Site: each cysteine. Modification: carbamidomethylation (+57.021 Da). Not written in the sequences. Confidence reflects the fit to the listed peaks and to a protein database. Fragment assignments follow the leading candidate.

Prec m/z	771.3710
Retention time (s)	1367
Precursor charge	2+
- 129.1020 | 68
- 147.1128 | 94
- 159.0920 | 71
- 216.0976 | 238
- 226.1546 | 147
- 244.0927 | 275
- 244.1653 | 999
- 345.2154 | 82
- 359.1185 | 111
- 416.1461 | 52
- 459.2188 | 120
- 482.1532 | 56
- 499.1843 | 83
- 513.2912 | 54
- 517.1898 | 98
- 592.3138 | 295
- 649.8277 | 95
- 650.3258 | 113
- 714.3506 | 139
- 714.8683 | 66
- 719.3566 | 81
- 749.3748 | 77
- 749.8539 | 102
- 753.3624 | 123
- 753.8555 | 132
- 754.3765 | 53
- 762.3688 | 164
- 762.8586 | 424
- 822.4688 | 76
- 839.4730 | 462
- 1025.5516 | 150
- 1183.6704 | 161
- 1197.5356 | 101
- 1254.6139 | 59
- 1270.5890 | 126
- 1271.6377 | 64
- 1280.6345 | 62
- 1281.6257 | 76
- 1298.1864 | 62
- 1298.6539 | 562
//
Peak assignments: y(1)-H2O at 129.1020; y(1) at 147.1128; W immonium at 159.0920; a(2) at 216.0976; y(2)-H2O at 226.1546; b(2) at 244.0927; y(2) at 244.1653; y(3) at 345.2154; b(3) at 359.1185; b(4) at 416.1461; b(5) at 517.1898; y(11)++ at 592.3138; y(12)++ at 649.8277; y(12)++ 13C at 650.3258; y(13)++ at 714.3506; p-H2O++ at 762.3688; p-NH3++ at 762.8586; y(8) at 839.4730; y(9) at 1025.5516; b(11) at 1197.5356; y(12)-H2O at 1280.6345; y(12)-NH3 at 1281.6257; y(12) at 1298.6539
Top candidate: NEDGTWPRGPSTPK
Match confidence: secure, 99%
Alternatives: none
Source protein: Ubiquitin carboxyl-terminal hydrolase 15 (USP15, Q9Y4E8) | Residues: 215-228 | Protein's organism: Homo sapiens | Order taken from the database: P7-S11

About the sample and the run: The material is from Homo sapiens. The peptides come from proteins digested with trypsin. The fragments were produced by HCD.